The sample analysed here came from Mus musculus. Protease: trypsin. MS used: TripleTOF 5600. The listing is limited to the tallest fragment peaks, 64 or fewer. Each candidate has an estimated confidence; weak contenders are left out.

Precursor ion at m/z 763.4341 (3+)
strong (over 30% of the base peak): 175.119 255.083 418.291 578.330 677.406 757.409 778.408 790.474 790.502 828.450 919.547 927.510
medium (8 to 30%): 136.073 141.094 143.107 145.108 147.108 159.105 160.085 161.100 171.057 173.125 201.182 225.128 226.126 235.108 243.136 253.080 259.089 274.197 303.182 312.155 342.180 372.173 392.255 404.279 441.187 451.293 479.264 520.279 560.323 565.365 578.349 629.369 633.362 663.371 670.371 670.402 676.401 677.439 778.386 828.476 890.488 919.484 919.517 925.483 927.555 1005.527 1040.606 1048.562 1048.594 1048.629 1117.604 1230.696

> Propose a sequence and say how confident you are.
[iTRAQ8plex]-SSVVIEELSLVASPTLSPR, probability 99%

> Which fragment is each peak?
175.119 (y1), 342.180 (y3-NH3), 372.173 (int. IEE), 560.323 (b3-H2O), 578.349 (b3), 677.406 (b4), 757.409 (y7), 790.502 (b5), 828.450 (y8), 919.547 (b6), 927.510 (y9), 1040.606 (y10), 1048.594 (b7), 1230.696 (b9-H2O)
Likely also present: [iTRAQ8plex]-LMNDFSSALNNFQVVQR (3+, m/z 763.06): 629.369 (y5), 778.408 (b4), 890.488 (y7), 1117.604 (y9)